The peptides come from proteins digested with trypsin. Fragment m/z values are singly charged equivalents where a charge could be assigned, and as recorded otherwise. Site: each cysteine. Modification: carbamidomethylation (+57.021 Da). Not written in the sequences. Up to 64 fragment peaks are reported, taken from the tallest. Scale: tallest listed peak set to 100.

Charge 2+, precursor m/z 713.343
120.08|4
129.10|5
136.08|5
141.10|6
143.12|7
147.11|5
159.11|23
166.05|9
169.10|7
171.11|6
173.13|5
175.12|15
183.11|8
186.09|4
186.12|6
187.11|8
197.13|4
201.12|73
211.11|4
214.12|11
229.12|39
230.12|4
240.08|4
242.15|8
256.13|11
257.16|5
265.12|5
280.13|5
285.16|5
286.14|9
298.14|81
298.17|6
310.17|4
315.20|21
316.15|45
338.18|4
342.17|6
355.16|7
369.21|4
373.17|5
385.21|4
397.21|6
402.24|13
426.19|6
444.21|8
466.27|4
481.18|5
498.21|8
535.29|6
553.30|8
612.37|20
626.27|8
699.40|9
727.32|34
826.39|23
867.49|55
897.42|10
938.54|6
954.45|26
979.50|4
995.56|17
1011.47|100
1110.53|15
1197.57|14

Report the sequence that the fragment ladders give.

A precursor at m/z 713.343 with charge 2+ means a neutral mass of 1424.671 Da.

y series, read from the C-terminus, beginning at water plus a proton (19.018):
y1 175.12: +156.10 = R
y2 338.18: +163.06 = Y
y3 498.21: +160.03 = C(+57.02)
y4 626.27: +128.06 = Q
y5 727.32: +101.05 = T
y6 826.39: +99.07 = V
y7 897.42: +71.03 = A
y8 954.45: +57.03 = G
y9 1011.47: +57.02 = G
y10 1110.53: +99.06 = V
y11 1197.57: +87.04 = S
Gap from the last y ion to MH+: 228.11 = a gap, perhaps D + L/I, or E + V, or M + P

b series, N-terminal end first, starting from the mass of a proton (1.007):
b2 229.12: +228.11 = a gap, perhaps D + L/I, or E + V, or M + P
b3 316.15: +87.03 = S

Together the steps give <gap 228.11>SVGGAVTQCYR, with each open stretch written as its mass.

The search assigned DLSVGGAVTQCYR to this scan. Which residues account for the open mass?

The gap of 228.11 is DL, calculated 228.111.
The peptide's calculated mass is 1424.672 Da.

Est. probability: 99%
Assignments: imm. Y 136.08, int(AV-CO) 143.12, int(SV-CO) 159.11, int(SV-H2O) 169.10, int(AV) 171.11, y1 175.12, int(GGA) 186.09, int(SV) 187.11, a2 201.12, b2-H2O 211.11, int(VGG) 214.12, b2 229.12, int(VGGA) 285.16, b3-H2O 298.14, b3 316.15, y2 338.18, b4-H2O 397.21, y3-NH3 481.18, y3 498.21, y4 626.27, y5 727.32, y6 826.39, y7 897.42, y8 954.45, y9 1011.47, y10 1110.53, y11 1197.57